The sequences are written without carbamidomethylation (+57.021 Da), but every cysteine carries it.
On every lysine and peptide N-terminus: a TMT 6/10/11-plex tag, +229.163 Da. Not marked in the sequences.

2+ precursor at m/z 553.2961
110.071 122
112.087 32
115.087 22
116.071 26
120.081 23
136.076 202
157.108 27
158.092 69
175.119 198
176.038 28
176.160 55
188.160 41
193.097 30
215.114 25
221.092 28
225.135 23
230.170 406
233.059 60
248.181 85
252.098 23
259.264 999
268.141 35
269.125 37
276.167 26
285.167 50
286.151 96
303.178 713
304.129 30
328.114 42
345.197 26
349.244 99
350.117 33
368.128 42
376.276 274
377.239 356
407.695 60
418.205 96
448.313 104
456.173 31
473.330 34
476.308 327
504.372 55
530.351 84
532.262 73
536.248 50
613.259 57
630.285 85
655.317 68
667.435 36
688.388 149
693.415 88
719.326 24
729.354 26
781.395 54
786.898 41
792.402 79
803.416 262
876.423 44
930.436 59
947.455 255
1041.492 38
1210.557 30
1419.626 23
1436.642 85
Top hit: FVPDDQR [0.95]
Mods: only the fixed ones; Molecular formula: C46[13C]4H77N12[15N]O15; Precursor error: +0.9 ppm; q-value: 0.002; Organism: Bacillus subtilis; Order taken from the database: P3-D4
Marked peaks:
303.178 → y2
230.170 → cleaved tag
377.239 → b1
476.308 → b2
803.416 → b5
175.119 → y1
688.388 → b4
448.313 → a2
349.244 → a1
418.205 → y3
286.151 → y2-NH3
630.285 → y5
158.092 → y1-NH3
613.259 → y5-NH3
285.167 → y2-H2O
328.114 → internal-PDD
112.087 → R-NH3 immonium
456.173 → internal-PDDQ
157.108 → y1-H2O
729.354 → y6
120.081 → F immonium

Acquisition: Biological source: Bacillus subtilis PY79. Recorded for this sample: strain: PY79; material: mature spores; extract: high pH reversed-phase peptide fraction; fraction: 2. Enzymatic digestion was performed using trypsin. Acquisition instrument: Orbitrap Fusion.